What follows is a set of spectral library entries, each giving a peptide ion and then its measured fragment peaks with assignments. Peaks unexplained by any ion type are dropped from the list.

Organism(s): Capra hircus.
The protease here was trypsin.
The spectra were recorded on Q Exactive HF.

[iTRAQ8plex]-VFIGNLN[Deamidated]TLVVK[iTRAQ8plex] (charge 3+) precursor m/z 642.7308
172.072	104	internal-GN
185.165	155	internal-LV-CO
189.087	76	internal-N[Deamidated]T-CO
199.072	40	internal-N[Deamidated]T-H2O
213.159	64	internal-LV
217.082	68	internal-N[Deamidated]T
285.157	90	internal-IGN
305.208	232	intact tag
312.153	91	internal-LN[Deamidated]T-H2O
330.167	52	internal-LN[Deamidated]T
376.283	124	a1
404.277	999	b1
451.314	763	y1
523.351	155	a2
550.384	731	y2
551.345	860	b2
636.434	104	a3
649.451	246	y3
664.430	328	b3
721.450	313	b4
762.534	96	y4
807.500	51	a5
835.494	614	b5
948.579	150	b6
978.614	48	y6
1063.602	42	b7
1146.642	99	b8-H2O
1164.656	62	b8
Assignment confidence: 0.99

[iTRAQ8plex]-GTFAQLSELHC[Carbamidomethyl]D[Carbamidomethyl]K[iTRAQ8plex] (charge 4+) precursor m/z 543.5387
101.071	200	imm. Q
102.055	56	imm. E
110.071	798	imm. H
189.086	44	internal-SE-CO
199.071	39	internal-SE-H2O
200.103	116	internal-AQ
217.082	121	internal-SE
251.150	127	internal-LH
298.097	69	internal-HC[Carbamidomethyl]
305.209	37	intact tag
362.230	308	b1
435.283	120	a2
445.267	377	b2-H2O
460.730	473	y4^2+
463.277	494	b2
467.225	60	internal-SELH
517.271	82	y5^2+
572.787	36	y6-H2O^2+
582.353	165	a3
592.339	101	b3-H2O
610.347	518	b3
623.363	407	y2
625.309	178	y7^2+
653.387	49	a4
681.381	165	b4
681.850	75	y8^2+
737.363	89	y9-NH3^2+
766.369	34	y3-NH3
783.393	999	y3
809.440	128	b5
920.453	333	y4
1033.538	59	y5
Assignment confidence: 0.90

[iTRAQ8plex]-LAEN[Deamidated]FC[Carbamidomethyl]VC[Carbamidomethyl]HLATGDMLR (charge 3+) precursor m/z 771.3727
110.071	999	imm. H
112.087	73	imm. R-NH3
133.043	469	imm. C(cam)
158.093	84	y1-NH3
175.119	361	y1
223.156	77	internal-HL-CO
251.151	102	internal-HL
271.177	85	y2-NH3
274.104	74	internal-TGD
305.210	208	intact tag
411.179	95	internal-C[Carbamidomethyl]HL
418.295	370	b1
419.242	344	y3
489.331	195	b2
591.293	93	y5
618.372	260	b3
692.336	164	y6
733.396	368	b4
763.378	590	y7
876.464	405	y8
880.474	272	b5
1013.530	257	y9
1040.498	119	b6
1139.566	70	b7
1173.547	196	y10
1299.596	106	b8
Assignment confidence: 0.99

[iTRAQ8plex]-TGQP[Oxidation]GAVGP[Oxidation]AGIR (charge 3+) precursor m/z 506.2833
101.071	197	imm. Q
129.066	80	internal-GA
143.082	338	internal-P[Oxidation]G-CO
143.119	117	internal-AV-CO
157.097	113	internal-VG
158.092	81	y1-NH3
171.077	604	internal-P[Oxidation]G
171.113	60	internal-AV
175.119	304	y1
185.093	58	internal-P[Oxidation]A
186.088	89	internal-GQ
214.119	100	internal-QP[Oxidation]-CO
242.114	569	internal-QP[Oxidation]
265.158	202	y5^2+
299.135	146	internal-GQP[Oxidation]
328.199	65	y3-NH3
345.224	119	y3
406.257	295	b1
416.261	152	y4
445.271	112	b2-H2O
463.278	387	b2
512.282	113	y5-NH3
529.309	486	y5
563.342	229	a3
569.305	171	y6-NH3
573.327	53	b3-H2O
586.331	999	y6
591.337	853	b3
685.400	421	y7
744.377	88	b5-NH3
756.438	169	y8
761.404	245	b5
804.448	102	a6
813.457	244	y9
832.446	155	b6
926.506	303	y10
Assignment confidence: 0.90